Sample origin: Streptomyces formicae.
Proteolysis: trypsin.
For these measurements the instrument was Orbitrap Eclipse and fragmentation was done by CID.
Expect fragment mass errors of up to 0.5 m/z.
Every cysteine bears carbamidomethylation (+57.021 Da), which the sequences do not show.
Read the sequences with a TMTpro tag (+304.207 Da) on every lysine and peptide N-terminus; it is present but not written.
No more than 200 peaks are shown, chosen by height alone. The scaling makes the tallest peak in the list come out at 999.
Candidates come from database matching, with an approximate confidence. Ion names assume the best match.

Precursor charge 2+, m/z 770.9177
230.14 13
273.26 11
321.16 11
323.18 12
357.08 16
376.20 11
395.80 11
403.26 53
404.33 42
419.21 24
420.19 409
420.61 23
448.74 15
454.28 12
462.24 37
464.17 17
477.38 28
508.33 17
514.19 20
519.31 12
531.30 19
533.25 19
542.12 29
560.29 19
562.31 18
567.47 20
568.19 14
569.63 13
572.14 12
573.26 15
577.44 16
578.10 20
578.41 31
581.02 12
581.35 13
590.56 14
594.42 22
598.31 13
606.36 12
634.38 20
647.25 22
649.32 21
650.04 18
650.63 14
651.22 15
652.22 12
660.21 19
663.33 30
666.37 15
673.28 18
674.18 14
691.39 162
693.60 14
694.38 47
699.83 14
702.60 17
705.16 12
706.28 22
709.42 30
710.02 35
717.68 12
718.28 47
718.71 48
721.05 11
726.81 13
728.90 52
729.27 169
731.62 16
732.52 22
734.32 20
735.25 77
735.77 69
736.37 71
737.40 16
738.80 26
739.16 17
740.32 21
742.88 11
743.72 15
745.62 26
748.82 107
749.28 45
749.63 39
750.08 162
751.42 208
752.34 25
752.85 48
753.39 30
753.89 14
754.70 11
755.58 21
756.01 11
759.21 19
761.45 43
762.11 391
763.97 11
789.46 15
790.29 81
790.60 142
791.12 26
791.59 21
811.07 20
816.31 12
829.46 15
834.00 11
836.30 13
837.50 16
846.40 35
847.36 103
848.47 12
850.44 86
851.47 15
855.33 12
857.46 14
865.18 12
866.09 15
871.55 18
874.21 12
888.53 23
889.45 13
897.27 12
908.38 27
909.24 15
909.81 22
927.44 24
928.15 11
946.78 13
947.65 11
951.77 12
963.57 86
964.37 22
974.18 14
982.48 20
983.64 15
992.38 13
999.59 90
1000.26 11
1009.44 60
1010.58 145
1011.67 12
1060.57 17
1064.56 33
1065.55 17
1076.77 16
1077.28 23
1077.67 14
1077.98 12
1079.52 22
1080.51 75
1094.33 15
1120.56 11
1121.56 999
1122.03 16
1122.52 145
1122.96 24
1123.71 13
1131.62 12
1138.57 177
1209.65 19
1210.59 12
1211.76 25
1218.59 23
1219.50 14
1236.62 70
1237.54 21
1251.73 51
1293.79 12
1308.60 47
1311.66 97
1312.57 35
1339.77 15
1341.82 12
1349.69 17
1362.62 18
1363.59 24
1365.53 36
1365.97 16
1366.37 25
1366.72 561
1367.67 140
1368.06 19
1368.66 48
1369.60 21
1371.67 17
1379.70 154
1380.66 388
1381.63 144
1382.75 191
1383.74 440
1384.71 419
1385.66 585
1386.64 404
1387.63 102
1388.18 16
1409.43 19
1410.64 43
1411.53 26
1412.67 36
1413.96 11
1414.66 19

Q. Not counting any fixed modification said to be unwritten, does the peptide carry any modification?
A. The answer is no.

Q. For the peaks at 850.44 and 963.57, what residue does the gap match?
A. It works out to 113.13, which fits leucine or isoleucine (L/I) (residue mass 113.08).

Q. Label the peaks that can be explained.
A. y3 at 403.26, y5 at 694.38, y6 at 751.42, y7 at 850.44, y8 at 963.57, y9 at 1064.56, y10 at 1121.56, b1 at 420.19, b2 at 477.38, b3 at 578.41, b4 at 691.39, b5 at 790.60, b6 at 847.36, b7 at 1010.58, b8 at 1138.57, b9 at 1251.73, b10 at 1366.72, y6-NH3 at 734.32, a4 at 663.33, precursor-H2O 2+ at 762.11, y6 iso1 at 752.34, b6 iso1 at 848.47, y7 iso1 at 851.47, b7 iso1 at 1011.67, y9 iso1 at 1065.55, b10 iso1 at 1367.67

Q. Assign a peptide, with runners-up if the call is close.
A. DGTLVGYQLDR
Conf.: 0.99
Competing matches: none

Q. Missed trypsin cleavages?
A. Zero missed sites.

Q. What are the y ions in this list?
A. y3, y5, y6, y7, y8, y9 and y10.

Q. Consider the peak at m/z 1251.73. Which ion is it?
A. That's b9 at m/z 1251.73, in other words the first 9 residues (DGTLVGYQL), charge 1+.

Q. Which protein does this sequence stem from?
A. TldD family protein, Actinobacterial subgroup (KY5_1721, A0A291Q4W2), residues 341 to 351 (not unique: other genes encoding it, 1).